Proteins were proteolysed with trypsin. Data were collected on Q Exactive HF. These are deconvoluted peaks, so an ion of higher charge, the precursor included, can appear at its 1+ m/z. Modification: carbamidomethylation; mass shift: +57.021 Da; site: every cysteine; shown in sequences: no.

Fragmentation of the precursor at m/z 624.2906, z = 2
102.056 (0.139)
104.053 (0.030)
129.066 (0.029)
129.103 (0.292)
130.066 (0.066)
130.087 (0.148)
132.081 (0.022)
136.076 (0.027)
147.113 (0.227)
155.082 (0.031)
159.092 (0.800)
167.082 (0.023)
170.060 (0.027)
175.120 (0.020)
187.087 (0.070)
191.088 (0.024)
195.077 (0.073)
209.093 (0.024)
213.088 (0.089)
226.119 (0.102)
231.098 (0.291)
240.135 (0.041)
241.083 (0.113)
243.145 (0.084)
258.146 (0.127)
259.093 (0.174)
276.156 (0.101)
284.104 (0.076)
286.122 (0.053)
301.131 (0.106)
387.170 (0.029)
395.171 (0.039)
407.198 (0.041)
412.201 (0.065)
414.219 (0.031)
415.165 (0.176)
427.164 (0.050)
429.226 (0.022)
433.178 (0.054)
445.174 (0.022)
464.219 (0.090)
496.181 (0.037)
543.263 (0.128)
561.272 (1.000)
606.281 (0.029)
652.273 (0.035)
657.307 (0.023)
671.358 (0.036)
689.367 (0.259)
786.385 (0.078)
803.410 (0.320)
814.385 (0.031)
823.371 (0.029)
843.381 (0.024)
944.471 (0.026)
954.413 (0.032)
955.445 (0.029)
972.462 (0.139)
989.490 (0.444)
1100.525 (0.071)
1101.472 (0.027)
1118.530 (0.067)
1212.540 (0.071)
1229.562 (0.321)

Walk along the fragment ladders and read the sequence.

With a charge of 2+, the precursor at m/z 624.2906 amounts to 1246.567 Da as a neutral molecule.

y series (read from the C-terminus; start 19.018, water plus a proton):
y1 147.113: +128.095 = K
y2 276.156: +129.043 = E
y3 407.198: +131.042 = M
y4 464.219: +57.021 = G
y5 561.272: +97.053 = P
y6 689.367: +128.095 = K
y7 803.410: +114.043 = N
y8 989.490: +186.080 = W
y9 1118.530: +129.040 = E
Gap between the last y ion and the whole peptide (MH+): 129.04 = E

b ions: N-terminus first, starting mass one proton (1.007):
b2 259.093: +258.086 = maybe E + E
b3 445.174: +186.081 = W
b(n) 1101.472: +656.298 = a gap of unknown composition
MH+ minus water minus the last b ion: 128.09 = K

We match the spectrum to EEWNKPGMEK, calculated mass 1246.565 Da.

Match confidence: 99%
Fragment matches: 102.056 (a1) | 104.053 (immonium M) | 129.103 (y1-H2O) | 130.087 (y1-NH3) | 147.113 (y1) | 155.082 (internal PG) | 159.092 (immonium W) | 231.098 (a2) | 241.083 (b2-H2O) | 243.145 (internal NK) | 258.146 (y2-H2O) | 259.093 (b2) | 276.156 (y2) | 286.122 (internal PGM) | 301.131 (internal WN) | 407.198 (y3) | 414.219 (internal KPGM) | 415.165 (internal PGME) | 427.164 (b3-H2O) | 429.226 (internal WNK) | 445.174 (b3) | 464.219 (y4) | 543.263 (y5-H2O) | 561.272 (y5) | 671.358 (y6-H2O) | 689.367 (y6) | 786.385 (y7-NH3) | 803.410 (y7) | 823.371 (b7-H2O) | 954.413 (b8-H2O) | 972.462 (y8-NH3) | 989.490 (y8) | 1100.525 (y9-H2O) | 1101.472 (b9) | 1118.530 (y9)